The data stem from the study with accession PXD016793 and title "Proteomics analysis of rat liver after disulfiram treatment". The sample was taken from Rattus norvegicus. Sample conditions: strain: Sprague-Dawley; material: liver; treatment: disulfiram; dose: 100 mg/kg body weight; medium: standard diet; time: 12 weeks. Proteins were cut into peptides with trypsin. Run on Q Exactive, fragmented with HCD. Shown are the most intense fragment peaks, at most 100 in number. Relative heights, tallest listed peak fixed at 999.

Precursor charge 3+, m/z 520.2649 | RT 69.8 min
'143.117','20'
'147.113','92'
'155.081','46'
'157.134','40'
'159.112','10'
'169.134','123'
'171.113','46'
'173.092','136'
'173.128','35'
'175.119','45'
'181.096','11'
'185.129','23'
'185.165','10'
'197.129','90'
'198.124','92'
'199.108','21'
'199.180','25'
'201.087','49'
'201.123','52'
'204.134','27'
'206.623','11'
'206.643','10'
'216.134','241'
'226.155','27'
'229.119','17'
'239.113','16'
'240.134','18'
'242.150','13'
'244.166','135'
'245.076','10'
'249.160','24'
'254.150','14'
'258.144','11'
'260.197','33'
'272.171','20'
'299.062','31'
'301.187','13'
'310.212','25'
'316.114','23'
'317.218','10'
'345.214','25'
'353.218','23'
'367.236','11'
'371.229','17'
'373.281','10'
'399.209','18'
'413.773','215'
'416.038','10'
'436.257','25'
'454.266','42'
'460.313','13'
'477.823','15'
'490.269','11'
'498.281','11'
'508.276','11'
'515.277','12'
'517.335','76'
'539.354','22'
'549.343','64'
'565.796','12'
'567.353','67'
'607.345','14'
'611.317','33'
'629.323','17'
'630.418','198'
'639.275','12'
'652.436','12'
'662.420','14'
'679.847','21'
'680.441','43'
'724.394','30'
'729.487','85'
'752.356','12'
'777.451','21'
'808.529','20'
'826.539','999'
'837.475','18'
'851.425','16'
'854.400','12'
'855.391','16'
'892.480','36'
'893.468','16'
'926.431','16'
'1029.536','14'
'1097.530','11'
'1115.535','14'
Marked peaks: 147.113 = y1; 244.166 = y2; 345.214 = y3; 508.276 = y4; 607.345 = y5; 777.451 = y7; 892.480 = y8; 1029.536 = y9; 515.277 = y9²⁺; 565.796 = y10²⁺; 679.847 = y12²⁺; 201.087 = b2; 316.114 = b3; 226.155 = y2-H2O; 490.269 = y4-H2O; 173.092 = a2
Match: AEDITHN(deam)GIVYTPK [90%]
Calculated mass: 1557.7675 Da; Mass error: +3.4 ppm; Intensity explained: 16%; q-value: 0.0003; Residues the ladder does not order: A1-E2, G8-I9